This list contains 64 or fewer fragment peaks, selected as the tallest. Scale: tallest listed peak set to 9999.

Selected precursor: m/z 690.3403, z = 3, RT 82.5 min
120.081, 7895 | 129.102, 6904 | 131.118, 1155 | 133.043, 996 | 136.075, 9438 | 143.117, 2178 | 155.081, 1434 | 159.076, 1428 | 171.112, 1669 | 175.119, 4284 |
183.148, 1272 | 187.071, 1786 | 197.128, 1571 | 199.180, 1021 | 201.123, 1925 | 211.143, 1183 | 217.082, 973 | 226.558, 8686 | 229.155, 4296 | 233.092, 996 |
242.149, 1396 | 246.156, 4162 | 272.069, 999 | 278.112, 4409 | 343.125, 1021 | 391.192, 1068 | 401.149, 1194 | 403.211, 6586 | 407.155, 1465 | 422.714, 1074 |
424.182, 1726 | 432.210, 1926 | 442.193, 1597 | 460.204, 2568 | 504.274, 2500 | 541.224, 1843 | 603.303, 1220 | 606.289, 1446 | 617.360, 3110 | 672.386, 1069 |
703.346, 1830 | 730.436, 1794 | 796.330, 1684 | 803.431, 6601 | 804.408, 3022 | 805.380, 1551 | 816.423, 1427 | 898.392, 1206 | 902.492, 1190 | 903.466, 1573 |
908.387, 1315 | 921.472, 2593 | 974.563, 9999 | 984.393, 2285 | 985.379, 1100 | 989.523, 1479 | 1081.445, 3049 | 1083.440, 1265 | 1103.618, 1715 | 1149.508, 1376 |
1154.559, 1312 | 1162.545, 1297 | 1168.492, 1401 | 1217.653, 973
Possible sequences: {"GTKVSSDEFESVISELDAR": "90%"}
Mass error: +1.5 ppm | Bonds covered: 7 of 18 | Measured neutral mass: 2067.999 Da | Termini: one end was not made by the enzyme | Residues whose order the peaks leave open: G1-T2, K3-E10, I13-S14, E15-D17
Peak labels: 120.081 is imm. F; 159.076 is b2; 175.119 is y1; 246.156 is y2; 603.303 is y5; 803.431 is y7; 902.492 is y8; 989.523 is y9; 1149.508 is b11-H2O

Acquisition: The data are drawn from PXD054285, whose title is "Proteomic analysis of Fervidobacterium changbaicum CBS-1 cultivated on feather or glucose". The sample analysed here came from Fervidobacterium changbaicum. Experimental condition: strain: CBS-1; genome: CP026721. Enzymatic digestion was performed using trypsin. The measurements were made on Orbitrap Exploris 480.